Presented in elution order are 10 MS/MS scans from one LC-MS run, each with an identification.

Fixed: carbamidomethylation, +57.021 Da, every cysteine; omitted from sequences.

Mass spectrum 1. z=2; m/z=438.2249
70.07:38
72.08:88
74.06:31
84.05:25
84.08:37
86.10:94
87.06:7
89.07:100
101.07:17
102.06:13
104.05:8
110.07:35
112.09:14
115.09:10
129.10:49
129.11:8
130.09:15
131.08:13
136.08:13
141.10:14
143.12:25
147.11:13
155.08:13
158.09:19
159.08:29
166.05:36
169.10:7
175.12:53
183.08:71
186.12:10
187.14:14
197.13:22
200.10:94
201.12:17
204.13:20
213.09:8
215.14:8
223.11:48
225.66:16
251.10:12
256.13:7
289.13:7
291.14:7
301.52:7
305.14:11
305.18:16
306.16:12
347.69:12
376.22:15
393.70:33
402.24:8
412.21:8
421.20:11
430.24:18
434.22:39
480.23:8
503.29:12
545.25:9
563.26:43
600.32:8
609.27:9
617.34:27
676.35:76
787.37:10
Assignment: AQLEQMR
ID confidence: 99%
Intensity explained: 41%
Cleavages seen: 5 of 6
Matched peaks:
| m/z | ion |
|---|---|
| 175.12 | y1 |
| 306.16 | y2 |
| 434.22 | y3 |
| 563.26 | y4 |
| 676.35 | y5 |
| 200.10 | b2 |
| 158.09 | y1-NH3 |
| 289.13 | y2-NH3 |
| 545.25 | y4-H2O |
| 787.37 | y6-NH3 |
| 393.70 | y6-H2O 2+ |
| 183.08 | b2-NH3 |
| 84.05 | E-H2O immonium |
| 86.10 | L/I immonium |
| 101.07 | Q immonium |
| 102.06 | E immonium |
| 104.05 | M immonium |
| 112.09 | R-NH3 immonium |
| 129.11 | R immonium |

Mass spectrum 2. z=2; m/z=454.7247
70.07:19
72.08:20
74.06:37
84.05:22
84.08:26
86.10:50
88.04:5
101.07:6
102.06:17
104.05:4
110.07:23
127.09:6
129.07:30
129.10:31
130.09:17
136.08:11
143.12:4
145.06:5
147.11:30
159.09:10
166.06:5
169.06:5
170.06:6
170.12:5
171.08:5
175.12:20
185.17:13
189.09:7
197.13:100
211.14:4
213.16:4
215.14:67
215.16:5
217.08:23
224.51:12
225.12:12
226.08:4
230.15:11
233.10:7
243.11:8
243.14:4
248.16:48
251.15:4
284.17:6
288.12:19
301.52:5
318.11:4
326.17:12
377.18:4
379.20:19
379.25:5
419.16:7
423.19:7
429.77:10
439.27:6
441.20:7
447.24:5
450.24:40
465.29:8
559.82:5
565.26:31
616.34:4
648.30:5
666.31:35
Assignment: EITDAMTK
ID confidence: 99%
Intensity explained: 60%
Cleavages seen: 6 of 7
Matched peaks:
| m/z | ion |
|---|---|
| 147.11 | y1 |
| 248.16 | y2 |
| 379.20 | y3 |
| 450.24 | y4 |
| 565.26 | y5 |
| 666.31 | y6 |
| 243.14 | b2 |
| 129.10 | y1-H2O |
| 130.09 | y1-NH3 |
| 230.15 | y2-H2O |
| 648.30 | y6-H2O |
| 225.12 | b2-H2O |
| 326.17 | b3-H2O |
| 441.20 | b4-H2O |
| 102.06 | a1 |
| 215.14 | a2 |
| 189.09 | int(TD-CO) |
| 217.08 | int(TD) |
| 233.10 | int(MT) |
| 288.12 | int(TDA) |
| 318.11 | int(DAM) |
| 419.16 | int(TDAM) |
| 74.06 | T immonium |
| 84.05 | E-H2O immonium |
| 84.08 | K-NH3 immonium |
| 86.10 | L/I immonium |
| 88.04 | D immonium |
| 104.05 | M immonium |

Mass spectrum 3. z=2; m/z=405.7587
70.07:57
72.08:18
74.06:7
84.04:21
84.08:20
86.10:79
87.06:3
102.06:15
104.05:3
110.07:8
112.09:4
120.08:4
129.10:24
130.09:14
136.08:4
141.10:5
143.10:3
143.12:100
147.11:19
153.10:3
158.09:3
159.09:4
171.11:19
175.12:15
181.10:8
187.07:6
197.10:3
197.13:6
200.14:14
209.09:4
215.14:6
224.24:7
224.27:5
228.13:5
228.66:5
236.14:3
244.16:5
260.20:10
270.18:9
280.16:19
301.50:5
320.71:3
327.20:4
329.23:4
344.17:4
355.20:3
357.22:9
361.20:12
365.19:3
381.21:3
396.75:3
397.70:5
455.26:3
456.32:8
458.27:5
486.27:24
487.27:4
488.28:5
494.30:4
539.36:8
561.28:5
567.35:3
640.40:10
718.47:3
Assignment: VASPVLPK
ID confidence: 85%
Intensity explained: 58%
Cleavages seen: 4 of 7
Matched peaks:
| m/z | ion |
|---|---|
| 147.11 | y1 |
| 244.16 | y2 |
| 456.32 | y4 |
| 228.66 | y4 2+ |
| 640.40 | y6 |
| 320.71 | y6 2+ |
| 171.11 | b2 |
| 355.20 | b4 |
| 567.35 | b6 |
| 129.10 | y1-H2O |
| 130.09 | y1-NH3 |
| 153.10 | b2-H2O |
| 143.12 | a2 |
| 327.20 | a4 |
| 539.36 | a6 |
| 396.75 | prec-H2O 2+ |
| 197.13 | int(PV) |
| 70.07 | P immonium |
| 72.08 | V immonium |
| 84.08 | K-NH3 immonium |
| 86.10 | L/I immonium |

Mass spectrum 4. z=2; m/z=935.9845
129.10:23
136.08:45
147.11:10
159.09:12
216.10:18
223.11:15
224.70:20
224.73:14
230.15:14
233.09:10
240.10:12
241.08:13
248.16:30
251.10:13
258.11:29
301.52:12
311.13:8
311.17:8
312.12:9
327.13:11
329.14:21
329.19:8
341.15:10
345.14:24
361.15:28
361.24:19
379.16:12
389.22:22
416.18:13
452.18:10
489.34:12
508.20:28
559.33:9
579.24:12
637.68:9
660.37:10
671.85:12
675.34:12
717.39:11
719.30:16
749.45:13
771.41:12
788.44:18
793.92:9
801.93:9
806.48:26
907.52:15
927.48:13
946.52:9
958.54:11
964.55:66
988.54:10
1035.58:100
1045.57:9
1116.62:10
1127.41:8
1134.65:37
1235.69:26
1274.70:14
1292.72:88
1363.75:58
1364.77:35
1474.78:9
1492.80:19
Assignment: YSQEAGTVAGTGPYKITK
ID confidence: 99%
Intensity explained: 74%
Cleavages seen: 15 of 17
Matched peaks:
| m/z | ion |
|---|---|
| 147.11 | y1 |
| 248.16 | y2 |
| 361.24 | y3 |
| 489.34 | y4 |
| 749.45 | y6 |
| 806.48 | y7 |
| 907.52 | y8 |
| 964.55 | y9 |
| 1035.58 | y10 |
| 1134.65 | y11 |
| 1235.69 | y12 |
| 1292.72 | y13 |
| 1363.75 | y14 |
| 1492.80 | y15 |
| 251.10 | b2 |
| 379.16 | b3 |
| 508.20 | b4 |
| 579.24 | b5 |
| 129.10 | y1-H2O |
| 230.15 | y2-H2O |
| 946.52 | y9-H2O |
| 1274.70 | y13-H2O |
| 1474.78 | y15-H2O |
| 801.93 | y16-H2O 2+ |
| 233.09 | b2-H2O |
| 361.15 | b3-H2O |
| 719.30 | b7-H2O |
| 223.11 | a2 |
| 216.10 | int(SQ) |
| 240.10 | int(QE-H2O) |
| 258.11 | int(QE) |
| 311.13 | int(QEA-H2O) |
| 327.13 | int(SQE-H2O) |
| 329.14 | int(QEA) |
| 345.14 | int(SQE) |
| 389.22 | int(PYK) |
| 136.08 | Y immonium |

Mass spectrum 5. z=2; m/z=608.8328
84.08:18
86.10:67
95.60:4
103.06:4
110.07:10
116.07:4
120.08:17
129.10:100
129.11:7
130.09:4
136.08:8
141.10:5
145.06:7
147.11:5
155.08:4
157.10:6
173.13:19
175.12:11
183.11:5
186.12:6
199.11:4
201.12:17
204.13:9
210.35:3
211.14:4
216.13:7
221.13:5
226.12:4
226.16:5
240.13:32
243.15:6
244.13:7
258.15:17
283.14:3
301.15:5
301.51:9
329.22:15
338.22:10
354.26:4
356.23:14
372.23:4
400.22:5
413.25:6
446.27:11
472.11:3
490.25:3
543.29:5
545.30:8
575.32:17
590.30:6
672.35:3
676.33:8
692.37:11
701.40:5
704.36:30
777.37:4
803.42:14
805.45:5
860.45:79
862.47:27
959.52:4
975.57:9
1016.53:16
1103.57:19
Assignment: ISGVGVEEAISR
ID confidence: 99%
Intensity explained: 63%
Cleavages seen: 9 of 11
Matched peaks:
| m/z | ion |
|---|---|
| 175.12 | y1 |
| 446.27 | y4 |
| 575.32 | y5 |
| 704.36 | y6 |
| 803.42 | y7 |
| 860.45 | y8 |
| 959.52 | y9 |
| 1016.53 | y10 |
| 1103.57 | y11 |
| 201.12 | b2 |
| 258.15 | b3 |
| 543.29 | y11-H2O 2+ |
| 183.11 | b2-H2O |
| 240.13 | b3-H2O |
| 173.13 | a2 |
| 129.10 | int(GV-CO) |
| 145.06 | int(SG) |
| 157.10 | int(GV) |
| 226.12 | int(SGV-H2O) |
| 244.13 | int(SGV) |
| 301.15 | int(SGVG) |
| 86.10 | L/I immonium |
| 129.11 | R immonium |

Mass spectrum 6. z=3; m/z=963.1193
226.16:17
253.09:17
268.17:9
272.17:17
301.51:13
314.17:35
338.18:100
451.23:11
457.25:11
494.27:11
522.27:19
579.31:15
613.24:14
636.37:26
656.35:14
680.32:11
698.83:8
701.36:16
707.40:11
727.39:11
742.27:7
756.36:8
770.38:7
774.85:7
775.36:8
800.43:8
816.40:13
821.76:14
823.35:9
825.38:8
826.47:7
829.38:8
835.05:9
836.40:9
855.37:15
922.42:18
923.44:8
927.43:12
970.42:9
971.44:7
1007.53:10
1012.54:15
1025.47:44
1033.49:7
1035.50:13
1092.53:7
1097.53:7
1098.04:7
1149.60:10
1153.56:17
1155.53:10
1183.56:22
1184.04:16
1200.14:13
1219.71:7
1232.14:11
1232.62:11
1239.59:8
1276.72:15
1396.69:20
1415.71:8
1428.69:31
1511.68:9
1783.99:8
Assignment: AVVDHGDEVIGFHDGWKGLLECDYR
ID confidence: 99%
Intensity explained: 46%
Cleavages seen: 16 of 24
Matched peaks:
| m/z | ion |
|---|---|
| 338.18 | y2 |
| 613.24 | y4 |
| 742.27 | y5 |
| 855.37 | y6 |
| 1025.47 | y8 |
| 1153.56 | y9 |
| 1396.69 | y11 |
| 698.83 | y11 2+ |
| 1511.68 | y12 |
| 756.36 | y12 2+ |
| 1097.53 | y18 2+ |
| 1183.56 | y20 2+ |
| 522.27 | b5 |
| 823.35 | b8 |
| 922.42 | b9 |
| 1035.50 | b10 |
| 1092.53 | b11 |
| 1239.59 | b12 |
| 774.85 | b15 2+ |
| 923.44 | b17-NH3 2+ |
| 494.27 | a5 |
| 314.17 | int(VVD) |
| 451.23 | int(VVDH) |

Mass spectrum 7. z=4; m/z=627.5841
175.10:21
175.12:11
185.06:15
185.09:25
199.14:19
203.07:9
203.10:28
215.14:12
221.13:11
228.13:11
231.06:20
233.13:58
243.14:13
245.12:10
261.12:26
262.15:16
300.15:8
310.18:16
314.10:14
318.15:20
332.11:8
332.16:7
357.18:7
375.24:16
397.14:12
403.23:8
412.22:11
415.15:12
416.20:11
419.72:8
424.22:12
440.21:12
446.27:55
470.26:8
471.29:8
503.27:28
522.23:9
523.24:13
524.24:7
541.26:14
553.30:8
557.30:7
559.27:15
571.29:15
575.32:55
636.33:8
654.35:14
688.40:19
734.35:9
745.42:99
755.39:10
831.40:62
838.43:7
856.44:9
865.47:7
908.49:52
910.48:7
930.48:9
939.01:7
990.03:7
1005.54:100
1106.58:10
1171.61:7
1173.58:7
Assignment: VVDDTTFTITLKDKVPYFNYK
ID confidence: 90%
Intensity explained: 15%
Cleavages seen: 10 of 20
Matched peaks:
| m/z | ion |
|---|---|
| 310.18 | y2 |
| 424.22 | y3 |
| 571.29 | y4 |
| 734.35 | y5 |
| 831.40 | y6 |
| 416.20 | y6 2+ |
| 930.48 | y7 |
| 1173.58 | y9 |
| 865.47 | y14 2+ |
| 939.01 | y15 2+ |
| 199.14 | b2 |
Looks chimeric with: TTGGLELTTPYGLEAISR (3+, m/z 627.00): y1 175.12, b2 203.10, y2 262.15, y3 375.24, y4 446.27, b6 559.27, y5 575.32, y6 688.40, y7 745.42, y8 908.49, y9 1005.54, y10 1106.58

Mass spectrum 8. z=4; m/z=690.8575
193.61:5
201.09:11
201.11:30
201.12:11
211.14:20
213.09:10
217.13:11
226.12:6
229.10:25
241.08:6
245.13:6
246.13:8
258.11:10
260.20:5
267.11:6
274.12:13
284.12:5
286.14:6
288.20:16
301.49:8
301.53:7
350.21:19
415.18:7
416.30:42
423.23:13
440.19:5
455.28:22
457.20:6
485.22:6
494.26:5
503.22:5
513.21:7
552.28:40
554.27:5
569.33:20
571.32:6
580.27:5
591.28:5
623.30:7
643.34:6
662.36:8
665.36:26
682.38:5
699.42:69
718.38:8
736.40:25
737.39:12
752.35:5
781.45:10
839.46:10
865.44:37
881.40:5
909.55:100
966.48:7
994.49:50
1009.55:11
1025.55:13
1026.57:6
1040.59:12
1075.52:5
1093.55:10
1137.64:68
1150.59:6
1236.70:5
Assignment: TAIHEIAEEVGEASWPMPLPADLRK
ID confidence: 99%
Intensity explained: 74%
Cleavages seen: 14 of 24
Matched peaks:
| m/z | ion |
|---|---|
| 416.30 | y3 |
| 699.42 | y6 |
| 350.21 | y6 2+ |
| 909.55 | y8 |
| 455.28 | y8 2+ |
| 1040.59 | y9 |
| 1137.64 | y10 |
| 569.33 | y10 2+ |
| 662.36 | y11 2+ |
| 423.23 | b4 |
| 552.28 | b5 |
| 665.36 | b6 |
| 736.40 | b7 |
| 865.44 | b8 |
| 994.49 | b9 |
| 1093.55 | b10 |
| 1150.59 | b11 |
| 682.38 | y6-NH3 |
| 718.38 | b7-H2O |
| 201.09 | int(AE) |
| 201.11 | int(PM-CO) |
| 211.14 | int(PL) |
| 229.10 | int(PM) |
| 246.13 | int(SW-CO) |
| 258.11 | int(GEA) |
| 267.11 | int(HE) |
| 274.12 | int(SW) |
| 284.12 | int(PAD) |
| 286.14 | int(EVG) |
| 415.18 | int(WPM) |

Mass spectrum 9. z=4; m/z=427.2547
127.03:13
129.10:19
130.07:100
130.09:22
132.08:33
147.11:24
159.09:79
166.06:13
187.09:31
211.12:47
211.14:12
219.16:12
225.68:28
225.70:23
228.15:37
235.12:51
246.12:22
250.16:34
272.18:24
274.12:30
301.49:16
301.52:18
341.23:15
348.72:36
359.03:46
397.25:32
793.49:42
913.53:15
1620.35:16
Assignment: ARLWSWLPHVSLLK
ID confidence: 90%
Intensity explained: 40%
Cleavages seen: 5 of 13
Matched peaks:
| m/z | ion |
|---|---|
| 147.11 | y1 |
| 348.72 | y6 2+ |
| 793.49 | y7 |
| 397.25 | y7 2+ |
| 228.15 | b2 |
| 341.23 | b3 |
| 129.10 | y1-H2O |
| 130.09 | y1-NH3 |
| 211.12 | b2-NH3 |
| 159.09 | W immonium |

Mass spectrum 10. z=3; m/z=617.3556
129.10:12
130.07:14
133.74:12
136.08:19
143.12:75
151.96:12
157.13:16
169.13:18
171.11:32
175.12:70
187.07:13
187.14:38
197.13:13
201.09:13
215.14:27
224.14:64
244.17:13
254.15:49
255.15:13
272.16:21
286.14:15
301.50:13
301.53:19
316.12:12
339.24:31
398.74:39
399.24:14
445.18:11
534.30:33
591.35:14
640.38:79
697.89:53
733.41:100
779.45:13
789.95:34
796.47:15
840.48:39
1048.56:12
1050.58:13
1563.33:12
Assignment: GLTLADVLAAEGPLTPRR
ID confidence: 90%
Intensity explained: 69%
Cleavages seen: 8 of 17
Matched peaks:
| m/z | ion |
|---|---|
| 175.12 | y1 |
| 398.74 | y7 2+ |
| 534.30 | y10 2+ |
| 640.38 | y12 2+ |
| 697.89 | y13 2+ |
| 733.41 | y14 2+ |
| 789.95 | y15 2+ |
| 840.48 | y16 2+ |
| 171.11 | b2 |
| 272.16 | b3 |
| 779.45 | y7-NH3 |
| 254.15 | b3-H2O |
| 143.12 | a2 |
| 244.17 | a3 |
| 187.07 | int(AD) |
| 187.14 | int(LT-CO) |
| 197.13 | int(LT-H2O) |
| 201.09 | int(AE) |
| 215.14 | int(LT) |
| 286.14 | int(ADV) |

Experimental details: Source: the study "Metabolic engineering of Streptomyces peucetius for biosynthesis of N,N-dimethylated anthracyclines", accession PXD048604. The sample was obtained from Streptomyces peucetius subsp. caesius. Proteins were proteolysed with trypsin. Tandem mass spectra were obtained on Q Exactive HF by means of HCD fragmentation.